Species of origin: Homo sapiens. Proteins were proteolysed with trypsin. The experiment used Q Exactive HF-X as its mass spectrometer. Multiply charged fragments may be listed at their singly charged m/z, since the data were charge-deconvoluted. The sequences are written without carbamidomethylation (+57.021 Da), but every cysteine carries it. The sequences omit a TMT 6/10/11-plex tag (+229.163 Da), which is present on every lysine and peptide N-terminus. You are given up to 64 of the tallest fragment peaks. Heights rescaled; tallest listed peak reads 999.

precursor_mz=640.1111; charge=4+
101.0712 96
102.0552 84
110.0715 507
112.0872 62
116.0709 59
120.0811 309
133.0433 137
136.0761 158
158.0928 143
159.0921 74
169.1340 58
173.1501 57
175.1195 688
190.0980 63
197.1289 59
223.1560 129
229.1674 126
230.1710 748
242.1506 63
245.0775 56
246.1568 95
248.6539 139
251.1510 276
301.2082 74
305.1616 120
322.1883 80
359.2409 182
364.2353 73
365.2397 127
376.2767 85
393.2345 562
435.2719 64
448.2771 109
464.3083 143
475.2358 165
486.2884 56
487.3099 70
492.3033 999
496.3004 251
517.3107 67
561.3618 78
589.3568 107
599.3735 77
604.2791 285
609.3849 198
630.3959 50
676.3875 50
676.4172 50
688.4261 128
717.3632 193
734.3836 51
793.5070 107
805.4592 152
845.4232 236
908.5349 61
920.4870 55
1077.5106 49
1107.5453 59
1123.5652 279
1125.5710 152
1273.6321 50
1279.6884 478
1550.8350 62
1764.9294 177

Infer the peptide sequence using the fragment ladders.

A neutral mass of 2556.415 Da follows from the precursor at m/z 640.1111 with charge 4+.

With water plus a proton (19.018) as the starting point, the y ladder from the C-terminus reads:
y1 175.1195: +156.1017 = R
y2 246.1568: +71.0373 = A
y3 359.2409: +113.0841 = L/I
y4 496.3004: +137.0595 = H
y5 609.3849: +113.0845 = L/I
y7 793.5070: +184.1221 = possibly A + L/I (order not shown)
y8 908.5349: +115.0279 = D
From the last y ion up to MH+: 1648.89 = a gap that this step does not resolve

b-ion ladder, read starting at the N-terminus, from a single proton (1.007):
b1 393.2345: +392.2272 = Y with the terminal +229.16
b2 492.3033: +99.0688 = V
b3 589.3568: +97.0535 = P
b4 688.4261: +99.0693 = V
b ion 1550.8350: +862.4089 = a gap that this step does not resolve
b ion 1764.9294: +214.0944 = possibly D + V (order not shown)

Given the precursor mass, the b ion at 1550.8350 and the y ion at 908.5349 break bonds that are 99.06 apart: V

Putting the steps together: YVPV(862.4089 Da)VD(184.1221 Da)LHLAR. This is not a full sequence. Leu and Ile weigh the same, so both are written L.

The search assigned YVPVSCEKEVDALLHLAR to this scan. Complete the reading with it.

SC(cam)EK(tmt)E weighs 862.406, for the gap of 862.4089.
AL weighs 184.121, for the gap of 184.1221.
The whole peptide comes to 2556.414 Da, against 2556.415 measured.

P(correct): 0.99
Identified fragments:
immonium E	102.06
immonium H	110.07
immonium R-NH3	112.09
immonium C(cam)	133.04
immonium Y	136.08
y1-NH3	158.09
int VP-CO	169.13
y1	175.12
int VP	197.13
int LH-CO	223.16
whole tag	230.17
y2	246.16
y4++	248.65
int LH	251.15
int HLA	322.19
y3	359.24
int LLH	364.24
a1	365.24
b1	393.23
int ALLH	435.27
a2	464.31
int EK	487.31
b2	492.30
y4	496.30
a3	561.36
b3	589.36
y5	609.38
b4	688.43
y7	793.51
y8	908.53
b9	1550.84
b11	1764.93